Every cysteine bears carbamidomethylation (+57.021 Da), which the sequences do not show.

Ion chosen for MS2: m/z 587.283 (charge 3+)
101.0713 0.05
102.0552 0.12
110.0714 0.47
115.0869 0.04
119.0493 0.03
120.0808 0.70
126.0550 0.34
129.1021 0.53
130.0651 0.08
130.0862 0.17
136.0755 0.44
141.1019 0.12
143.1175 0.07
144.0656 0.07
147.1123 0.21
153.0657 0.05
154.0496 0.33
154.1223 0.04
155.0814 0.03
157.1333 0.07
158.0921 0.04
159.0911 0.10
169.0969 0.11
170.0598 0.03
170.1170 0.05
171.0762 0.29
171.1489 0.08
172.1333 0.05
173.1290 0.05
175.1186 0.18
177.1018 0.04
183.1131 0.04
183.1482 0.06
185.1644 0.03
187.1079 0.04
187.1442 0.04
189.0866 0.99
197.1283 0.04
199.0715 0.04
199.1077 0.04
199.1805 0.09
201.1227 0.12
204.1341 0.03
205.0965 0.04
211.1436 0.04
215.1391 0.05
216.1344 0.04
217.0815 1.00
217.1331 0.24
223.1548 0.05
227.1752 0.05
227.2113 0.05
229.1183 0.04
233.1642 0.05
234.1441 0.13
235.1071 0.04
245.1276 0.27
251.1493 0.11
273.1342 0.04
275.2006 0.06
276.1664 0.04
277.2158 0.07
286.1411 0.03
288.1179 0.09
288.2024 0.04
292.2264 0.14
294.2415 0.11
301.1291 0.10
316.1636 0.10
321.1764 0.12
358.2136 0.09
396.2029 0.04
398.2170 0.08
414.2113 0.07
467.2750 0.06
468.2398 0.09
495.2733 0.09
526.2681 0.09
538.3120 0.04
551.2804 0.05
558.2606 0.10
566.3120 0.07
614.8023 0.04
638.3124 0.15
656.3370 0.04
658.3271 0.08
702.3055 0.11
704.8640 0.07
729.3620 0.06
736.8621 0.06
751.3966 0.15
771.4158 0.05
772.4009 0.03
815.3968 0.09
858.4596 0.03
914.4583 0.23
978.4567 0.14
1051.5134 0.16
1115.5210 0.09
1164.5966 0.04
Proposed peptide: SEAPFLHYLSM(+15.99)FSSK, probability 0.99
Formula: C81H118N18O24S | Calculated monoisotopic mass: 1758.8287 Da | Share of listed intensity explained: 69% | Cleavages seen: 11 of 14 | Protein: Coronin-1A (CORO1A, P31146) | Position in protein: 299-313
Assigned peaks: {"147.1123": "y1 +K", "234.1441": "y2 +S", "321.1764": "y3 +S", "468.2398": "y4 +F", "702.3055": "y6 +SM(+15.99)", "815.3968": "y7 +L", "978.4567": "y8 +Y", "1115.5210": "y9 +H", "558.2606": "y9(2+)", "614.8023": "y10(2+) +L", "736.8621": "y12(2+) +PF", "217.0815": "b2 +SE", "288.1179": "b3 +A", "129.1021": "y1-18", "130.0862": "y1-17", "216.1344": "y2-18", "551.2804": "y5-64", "638.3124": "y6-64", "751.3966": "y7-64", "914.4583": "y8-64", "1051.5134": "y9-64", "1164.5966": "y10-64", "704.8640": "y12-64(2+)", "199.0715": "b2-18", "189.0866": "a2", "141.1019": "int(AP-28)", "169.0969": "int(AP)", "173.1290": "int(LS-28)", "183.1131": "int(LS-18)", "201.1227": "int(LS)", "217.1331": "int(PF-28)", "223.1548": "int(LH-28)", "235.1071": "int(FS)", "245.1276": "int(PF)", "251.1493": "int(LH)", "273.1342": "int(HY-28)", "301.1291": "int(HY)", "316.1636": "int(APF)", "358.2136": "int(PFL)", "398.2170": "int(FLH)", "414.2113": "int(LHY)", "495.2733": "int(PFLH)", "771.4158": "int(PFLHYL)", "102.0552": "imm E", "110.0714": "imm H", "120.0808": "imm F", "136.0755": "imm Y"}

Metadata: This one is from Homo sapiens. The technique used to fragment the peptides was HCD.